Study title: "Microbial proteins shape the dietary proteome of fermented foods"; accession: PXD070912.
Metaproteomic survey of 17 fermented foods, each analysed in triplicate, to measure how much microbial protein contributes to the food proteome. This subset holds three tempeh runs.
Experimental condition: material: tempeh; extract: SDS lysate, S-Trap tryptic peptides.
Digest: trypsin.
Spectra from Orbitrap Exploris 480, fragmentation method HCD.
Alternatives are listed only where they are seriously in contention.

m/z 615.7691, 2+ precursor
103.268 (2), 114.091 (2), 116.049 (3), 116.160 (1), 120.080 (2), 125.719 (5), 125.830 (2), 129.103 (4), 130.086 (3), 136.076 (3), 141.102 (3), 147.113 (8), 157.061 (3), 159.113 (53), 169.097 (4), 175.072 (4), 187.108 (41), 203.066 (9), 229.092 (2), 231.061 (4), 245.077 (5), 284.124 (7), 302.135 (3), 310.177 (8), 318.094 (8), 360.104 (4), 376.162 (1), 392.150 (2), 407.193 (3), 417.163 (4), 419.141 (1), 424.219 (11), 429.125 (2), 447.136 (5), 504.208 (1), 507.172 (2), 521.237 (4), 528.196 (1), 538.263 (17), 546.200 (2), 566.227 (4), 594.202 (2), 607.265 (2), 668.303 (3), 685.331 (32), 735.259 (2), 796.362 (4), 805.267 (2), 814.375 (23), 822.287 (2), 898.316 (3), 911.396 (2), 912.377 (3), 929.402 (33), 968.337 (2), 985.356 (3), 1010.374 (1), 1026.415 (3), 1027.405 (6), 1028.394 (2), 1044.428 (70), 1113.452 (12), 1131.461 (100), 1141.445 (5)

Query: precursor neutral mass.
A neutral mass of 1229.524 Da follows from (m/z − 1.00728) × 2.

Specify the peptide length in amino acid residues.
It has 10 residues.

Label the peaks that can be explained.
immonium F at 120.080, y1-H2O at 129.103, y1-NH3 at 130.086, immonium Y at 136.076, y1 at 147.113, a2 at 159.113, b2-H2O at 169.097, internal SD-CO at 175.072, b2 at 187.108, internal SD at 203.066, internal NN at 229.092, internal DD at 231.061, internal DE at 245.077, b3-H2O at 284.124, b3 at 302.135, y2 at 310.177, internal SDD at 318.094, internal DDE at 360.104, internal FNN at 376.162, y3-NH3 at 407.193, b4 at 417.163, y3 at 424.219, internal SDDE at 447.136, internal DDEF at 507.172, y4-NH3 at 521.237, b5-H2O at 528.196, y4 at 538.263, b5 at 546.200, y5-NH3 at 668.303, y5 at 685.331, y6-H2O at 796.362, y6 at 814.375, y7-H2O at 911.396, y7-NH3 at 912.377, y7 at 929.402, y8-H2O at 1026.415, y8-NH3 at 1027.405, y8 at 1044.428, y9-H2O at 1113.452, y9 at 1131.461

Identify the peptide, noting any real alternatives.
1) VSDDEFNNYK	99%

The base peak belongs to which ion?
The ion at m/z 1131.461 is y9, corresponding to the last 9 residues (SDDEFNNYK), charge 1+.

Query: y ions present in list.
y1, y2, y3, y4, y5, y6, y7, y8 and y9.